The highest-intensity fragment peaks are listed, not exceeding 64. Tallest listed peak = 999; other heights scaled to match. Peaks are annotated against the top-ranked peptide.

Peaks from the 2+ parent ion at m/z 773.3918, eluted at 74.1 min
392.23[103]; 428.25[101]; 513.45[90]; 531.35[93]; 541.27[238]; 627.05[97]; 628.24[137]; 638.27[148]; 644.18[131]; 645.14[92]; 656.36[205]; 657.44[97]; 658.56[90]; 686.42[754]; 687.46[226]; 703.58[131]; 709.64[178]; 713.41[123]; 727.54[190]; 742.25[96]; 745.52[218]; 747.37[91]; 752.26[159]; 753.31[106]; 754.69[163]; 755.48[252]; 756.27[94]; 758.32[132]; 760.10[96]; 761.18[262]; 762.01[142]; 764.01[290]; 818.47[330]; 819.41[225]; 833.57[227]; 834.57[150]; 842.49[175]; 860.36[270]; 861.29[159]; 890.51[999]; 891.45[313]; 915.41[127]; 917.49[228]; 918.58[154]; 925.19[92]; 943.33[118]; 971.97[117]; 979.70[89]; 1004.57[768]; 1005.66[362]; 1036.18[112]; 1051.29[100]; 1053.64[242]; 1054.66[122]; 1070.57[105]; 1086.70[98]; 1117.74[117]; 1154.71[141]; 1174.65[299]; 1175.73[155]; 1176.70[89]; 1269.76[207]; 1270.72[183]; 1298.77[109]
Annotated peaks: [(686.42, "y6"), (833.57, "y7"), (890.51, "y8"), (1053.64, "y9"), (1154.71, "y10"), (1269.76, "y11"), (392.23, "b3"), (656.36, "b5"), (713.41, "b6"), (860.36, "b7"), (1070.57, "b9"), (1298.77, "b11"), (638.27, "b5-18"), (842.49, "b7-18"), (657.44, "b5 isotope"), (687.46, "y6 isotope"), (834.57, "y7 isotope"), (861.29, "b7 isotope"), (891.45, "y8 isotope"), (1054.66, "y9 isotope"), (1270.72, "y11 isotope")]
Peptide: LYDTYGFPIDLTK
Posterior probability: 0.99
Formula: C74H108N14O22 | Calculated mass: 1544.7763 Da | Mass error: -4.7 ppm | Intensity explained: 41% | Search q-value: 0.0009 | Protein: Alanine--tRNA ligase (alaS, Q18BE7) | Location: 393-405 | Taxon: Clostridioides difficile | Residues whose order the peaks leave open: L1-Y2, P8-I9, D10-L11, T12-K13

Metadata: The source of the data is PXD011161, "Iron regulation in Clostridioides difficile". Taxonomy: Clostridioides difficile 050-P50-2011. Recorded for this sample: material: cells (cytoplasmic proteome); genotype: wild type; treatment: low iron; dose: 0.2 µM iron; time: exponential growth phase; medium: Clostridium difficile minimal medium (CDMM). The digest was prepared with trypsin. Note that the data were acquired on LTQ Orbitrap Elite with CID fragmentation. The fragment scans are low resolution (about ±0.5 m/z).